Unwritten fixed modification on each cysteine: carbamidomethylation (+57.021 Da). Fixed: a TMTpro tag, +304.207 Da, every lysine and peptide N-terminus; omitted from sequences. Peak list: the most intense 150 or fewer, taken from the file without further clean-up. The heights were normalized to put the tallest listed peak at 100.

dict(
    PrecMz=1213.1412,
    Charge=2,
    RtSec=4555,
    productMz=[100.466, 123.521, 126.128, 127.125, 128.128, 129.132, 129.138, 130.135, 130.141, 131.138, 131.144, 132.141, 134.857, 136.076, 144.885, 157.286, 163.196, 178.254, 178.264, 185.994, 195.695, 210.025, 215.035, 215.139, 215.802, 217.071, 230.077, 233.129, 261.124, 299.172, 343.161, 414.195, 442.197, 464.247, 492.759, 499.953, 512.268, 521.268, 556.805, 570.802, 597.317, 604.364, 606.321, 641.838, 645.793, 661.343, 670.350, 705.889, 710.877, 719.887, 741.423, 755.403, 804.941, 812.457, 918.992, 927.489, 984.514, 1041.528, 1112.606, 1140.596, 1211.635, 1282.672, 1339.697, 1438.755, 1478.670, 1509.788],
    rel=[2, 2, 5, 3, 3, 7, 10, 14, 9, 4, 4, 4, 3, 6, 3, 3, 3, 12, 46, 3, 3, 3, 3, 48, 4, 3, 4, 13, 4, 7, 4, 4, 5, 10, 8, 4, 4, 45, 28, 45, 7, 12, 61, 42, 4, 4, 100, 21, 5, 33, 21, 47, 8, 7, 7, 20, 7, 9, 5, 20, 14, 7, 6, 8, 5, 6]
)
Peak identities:
ion	m/z
y2	215.139
b3	604.364
b4	741.423
b5	812.457
b6	927.489
b7	984.514
b8	1041.528
b9	1140.596
b11	1282.672
b11++	641.838
b12	1339.697
b12++	670.350
b13	1438.755
b13++	719.887
b14	1509.788
b14++	755.403
b15++	804.941
b17++	918.992
b12-H2O++	661.343
b13-H2O++	710.877
a9	1112.606
internal-DN	230.077
internal-PY-CO	233.129
internal-PY	261.124
internal-GVAA	299.172
internal-LDN	343.161
imm(Y)	136.076
reporter	126.128
reporter	127.125
reporter	128.128
reporter	129.132
reporter	129.138
reporter	130.135
reporter	130.141
reporter	131.138
reporter	131.144
reporter	132.141
Likeliest peptide: AVEHADGGVAAGVAVLDNPYPV (prob. 99%)
Mods: only the fixed ones
Elemental formula: C102[13C]7H170N26[15N]2O34
Calculated mass: 2424.2610 Da
Share of listed intensity explained: 59%
Bonds covered: 14 of 21
Measured neutral mass: 2424.268 Da
Residues whose order the peaks leave open: A1-E3, L16-D17, N18-Y20, P21-V22

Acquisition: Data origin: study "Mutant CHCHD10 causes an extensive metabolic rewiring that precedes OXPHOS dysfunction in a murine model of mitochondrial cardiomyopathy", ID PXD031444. The sample derives from Mus musculus. Digestion enzyme: trypsin. The spectra come from Orbitrap Fusion Lumos, and fragmentation was by HCD.